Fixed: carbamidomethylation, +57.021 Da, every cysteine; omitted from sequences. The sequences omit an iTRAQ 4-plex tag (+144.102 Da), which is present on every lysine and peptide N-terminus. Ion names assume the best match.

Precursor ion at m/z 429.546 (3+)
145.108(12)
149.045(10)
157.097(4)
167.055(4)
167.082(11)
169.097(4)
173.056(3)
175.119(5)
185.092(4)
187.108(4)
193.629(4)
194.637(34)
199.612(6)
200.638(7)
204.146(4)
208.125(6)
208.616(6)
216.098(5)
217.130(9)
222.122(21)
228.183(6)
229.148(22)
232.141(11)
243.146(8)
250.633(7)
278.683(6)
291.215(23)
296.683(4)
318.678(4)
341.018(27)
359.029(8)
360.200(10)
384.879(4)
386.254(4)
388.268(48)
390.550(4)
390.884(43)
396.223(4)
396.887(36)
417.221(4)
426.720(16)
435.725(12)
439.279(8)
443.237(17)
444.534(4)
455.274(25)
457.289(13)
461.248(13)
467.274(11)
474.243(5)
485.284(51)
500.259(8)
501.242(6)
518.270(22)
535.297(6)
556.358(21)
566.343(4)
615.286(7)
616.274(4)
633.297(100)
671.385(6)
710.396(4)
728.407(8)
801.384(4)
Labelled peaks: cleaved tag (145.108); int(GD) (173.056); y2^2 (194.637); a1 (204.146); y3-98^2 (229.148); b1 (232.141); y4-98^2 (278.683); y1 (291.215); b2 (360.200); y2 (388.268); p-98^3 (396.887); b3-18 (443.237); y3-98 (457.289); b3 (461.248); b4-18 (500.259); b4-17 (501.242); b4 (518.270); y4-98 (556.358); b5-18 (615.286); b5-17 (616.274); b5 (633.297); y5-98 (671.385); y6-98 (728.407); b7-98 (801.384)
Possible peptides:
  SQTGDVS[+79.9663]PK, 99%
Calculated monoisotopic mass: 1285.6159 Da; Share of listed intensity explained: 53%; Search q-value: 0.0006; Source protein: Arf-GAP with SH3 domain, ANK repeat and PH domain-containing protein 1 (ASAP1, Q9ULH1); Protein positions: 1002-1010; Measured neutral mass: 1285.616 Da; Stretches of unproven order: V6-S7

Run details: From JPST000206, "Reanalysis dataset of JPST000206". The biological material was derived from Homo sapiens. Proteins were cut into peptides with trypsin. The experiment used LTQ Orbitrap Velos as its mass spectrometer.